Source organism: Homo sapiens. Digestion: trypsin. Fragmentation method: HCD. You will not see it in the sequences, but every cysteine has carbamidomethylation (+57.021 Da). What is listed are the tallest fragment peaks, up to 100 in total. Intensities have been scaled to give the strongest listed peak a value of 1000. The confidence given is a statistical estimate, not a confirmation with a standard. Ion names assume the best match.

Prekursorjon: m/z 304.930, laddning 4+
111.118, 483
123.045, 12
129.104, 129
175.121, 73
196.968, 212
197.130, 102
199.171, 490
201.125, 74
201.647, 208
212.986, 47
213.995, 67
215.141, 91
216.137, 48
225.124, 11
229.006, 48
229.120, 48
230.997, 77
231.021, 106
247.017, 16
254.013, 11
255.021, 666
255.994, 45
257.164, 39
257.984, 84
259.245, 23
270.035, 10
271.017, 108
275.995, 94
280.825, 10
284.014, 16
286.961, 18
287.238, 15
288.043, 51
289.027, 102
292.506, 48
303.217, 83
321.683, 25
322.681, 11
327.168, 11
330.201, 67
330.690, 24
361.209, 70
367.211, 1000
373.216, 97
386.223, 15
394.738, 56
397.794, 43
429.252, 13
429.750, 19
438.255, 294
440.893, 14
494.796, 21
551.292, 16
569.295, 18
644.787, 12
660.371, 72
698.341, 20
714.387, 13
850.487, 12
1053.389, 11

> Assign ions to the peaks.
y1 at 175.12 | a2 at 201.13 | y3²⁺ at 201.65 | b2 at 229.12 | y4-H2O²⁺ at 257.16 | y7³⁺ at 292.51 | y2 at 303.22 | y5-H2O²⁺ at 321.68 | y8³⁺ at 330.20 | y5²⁺ at 330.69 | y9³⁺ at 373.22 | y6-NH3²⁺ at 386.22 | y6²⁺ at 394.74 | y7-H2O²⁺ at 429.25 | y7²⁺ at 438.26 | y8²⁺ at 494.80 | y5 at 660.37

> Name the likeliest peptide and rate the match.
VELSKEEVKR
Est. probability: 0.99

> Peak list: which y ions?
y1, y2, y3, y5, y6, y7, y8 and y9.

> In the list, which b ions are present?
b2.

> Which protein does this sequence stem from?
Periodic tryptophan protein 1 homolog (PWP1, Q13610), residues 25 to 34.